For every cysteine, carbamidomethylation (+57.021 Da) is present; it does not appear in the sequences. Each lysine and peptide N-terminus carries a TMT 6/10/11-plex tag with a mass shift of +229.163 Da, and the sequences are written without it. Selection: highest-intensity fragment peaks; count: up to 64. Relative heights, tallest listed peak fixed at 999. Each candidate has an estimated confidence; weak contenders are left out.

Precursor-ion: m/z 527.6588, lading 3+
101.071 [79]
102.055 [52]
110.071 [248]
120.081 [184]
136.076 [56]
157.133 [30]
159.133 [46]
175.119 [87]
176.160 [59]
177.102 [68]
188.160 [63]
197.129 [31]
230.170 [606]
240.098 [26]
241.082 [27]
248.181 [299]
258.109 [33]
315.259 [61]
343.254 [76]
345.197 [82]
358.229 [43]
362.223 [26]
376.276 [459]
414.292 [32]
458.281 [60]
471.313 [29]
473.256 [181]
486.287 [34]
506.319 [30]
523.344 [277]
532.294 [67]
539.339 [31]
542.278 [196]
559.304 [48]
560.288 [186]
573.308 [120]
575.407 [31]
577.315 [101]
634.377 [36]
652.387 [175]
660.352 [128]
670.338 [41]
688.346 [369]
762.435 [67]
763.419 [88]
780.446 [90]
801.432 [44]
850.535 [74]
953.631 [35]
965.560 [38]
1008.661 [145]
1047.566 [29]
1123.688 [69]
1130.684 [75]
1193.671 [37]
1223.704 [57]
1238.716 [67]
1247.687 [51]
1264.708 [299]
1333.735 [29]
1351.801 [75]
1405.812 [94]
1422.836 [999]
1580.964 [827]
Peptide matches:
1. LDDFQKK (confidence 90%)
Modifications: only the fixed ones | Calculated monoisotopic mass: 1579.9542 Da | Share of listed intensity explained: 34% | Protein's organism: Homo sapiens | Cleavage: one end was not made by the enzyme
Fragment matches: immonium Q (101.071); immonium F (120.081); whole tag (230.170); a1 (315.259); b1 (343.254); y1 (376.276); b2 (458.281); b3 (573.308); y4 (1008.661); y5 (1123.688); y6 (1238.716); precursor (1580.964)

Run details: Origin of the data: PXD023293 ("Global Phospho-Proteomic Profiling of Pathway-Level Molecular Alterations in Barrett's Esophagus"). Derived from Homo sapiens. Sample details: material: esophageal biopsy; multiplexed: Barrett's esophagus, paired adjacent normal and non-Barrett's control biopsies. The protease here was trypsin. Instrument used: Q Exactive HF-X. Peaks come from MaxQuant's processed lists, in which most multiply charged fragments are given as 1+.